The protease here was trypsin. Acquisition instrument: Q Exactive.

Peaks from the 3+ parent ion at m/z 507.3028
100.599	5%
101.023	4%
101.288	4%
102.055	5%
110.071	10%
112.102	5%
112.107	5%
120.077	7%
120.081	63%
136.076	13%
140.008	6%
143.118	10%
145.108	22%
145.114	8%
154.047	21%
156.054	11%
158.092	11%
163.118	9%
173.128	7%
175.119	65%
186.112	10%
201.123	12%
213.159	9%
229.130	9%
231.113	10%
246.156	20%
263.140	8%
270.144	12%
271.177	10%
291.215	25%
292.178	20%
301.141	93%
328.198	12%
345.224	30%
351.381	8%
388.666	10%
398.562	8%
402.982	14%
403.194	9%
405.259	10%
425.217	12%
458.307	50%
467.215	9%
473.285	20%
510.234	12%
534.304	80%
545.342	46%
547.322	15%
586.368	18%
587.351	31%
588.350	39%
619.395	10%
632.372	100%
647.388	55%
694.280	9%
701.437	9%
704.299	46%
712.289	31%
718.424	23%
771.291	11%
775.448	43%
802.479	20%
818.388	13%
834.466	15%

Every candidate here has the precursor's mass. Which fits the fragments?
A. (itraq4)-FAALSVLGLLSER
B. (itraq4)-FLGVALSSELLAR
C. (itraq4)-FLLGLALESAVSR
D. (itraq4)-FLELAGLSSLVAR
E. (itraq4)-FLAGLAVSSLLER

(itraq4)-FLELAGLSSLVAR, listed as D. Match counts for b and y ions: 2 for A, 4 for B, 3 for C, 13 for D and 3 for E.

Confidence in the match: 99%
Annotated peaks:
y1: 175.12
y2: 246.16
y3: 345.22
y4: 458.31
y5: 545.34
y6: 632.37
y8: 802.48
b1: 292.18
b2: 405.26
b3: 534.30
b4: 647.39
b5: 718.42
b6: 775.45
y1-NH3: 158.09
y2-NH3: 229.13
y3-NH3: 328.20
a4: 619.40
internal LS-CO: 173.13
internal LS: 201.12
internal LV: 213.16
immonium E: 102.06
immonium F: 120.08
whole tag: 145.11